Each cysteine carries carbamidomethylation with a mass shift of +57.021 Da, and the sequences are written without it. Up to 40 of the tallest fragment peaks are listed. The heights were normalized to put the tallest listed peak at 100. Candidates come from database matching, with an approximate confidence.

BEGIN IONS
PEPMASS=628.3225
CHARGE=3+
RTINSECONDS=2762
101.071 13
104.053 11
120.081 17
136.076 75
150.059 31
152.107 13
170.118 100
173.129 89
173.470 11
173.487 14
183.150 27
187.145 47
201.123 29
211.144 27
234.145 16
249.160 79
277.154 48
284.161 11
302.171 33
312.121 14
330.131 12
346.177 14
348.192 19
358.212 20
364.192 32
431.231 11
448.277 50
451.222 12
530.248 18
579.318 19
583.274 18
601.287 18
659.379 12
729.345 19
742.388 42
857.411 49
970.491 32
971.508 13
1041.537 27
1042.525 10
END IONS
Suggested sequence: TVEEAAQLALDYMK(hib)SK
Chance of being right: 0.90
Calculated monoisotopic mass: 1881.9394 Da
Backbone bonds with an ion: 11 of 15
From protein: Isoaspartyl peptidase/L-asparaginase (Asrgl1, Q8C0M9)
Species: Mus musculus
Peak annotations: 234.145: y2 | 448.277: y3 | 579.318: y4 | 742.388: y5 | 857.411: y6 | 970.491: y7 | 1041.537: y8 | 201.123: b2 | 530.248: b5 | 601.287: b6 | 729.345: b7 | 583.274: b6-H2O | 173.129: a2 | 302.171: a3 | 312.121: EEA-H2O internal | 330.131: EEA internal | 101.071: immonium Q | 104.053: immonium M | 136.076: immonium Y

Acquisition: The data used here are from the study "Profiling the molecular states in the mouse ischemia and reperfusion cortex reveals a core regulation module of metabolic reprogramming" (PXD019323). In terms of species, the sample is from Mus musculus. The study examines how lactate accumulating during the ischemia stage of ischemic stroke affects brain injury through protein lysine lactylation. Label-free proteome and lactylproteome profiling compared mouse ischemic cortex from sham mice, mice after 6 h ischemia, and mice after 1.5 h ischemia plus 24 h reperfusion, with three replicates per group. Protease for the digest: trypsin. Instrument: Q Exactive Plus (fragmentation by HCD).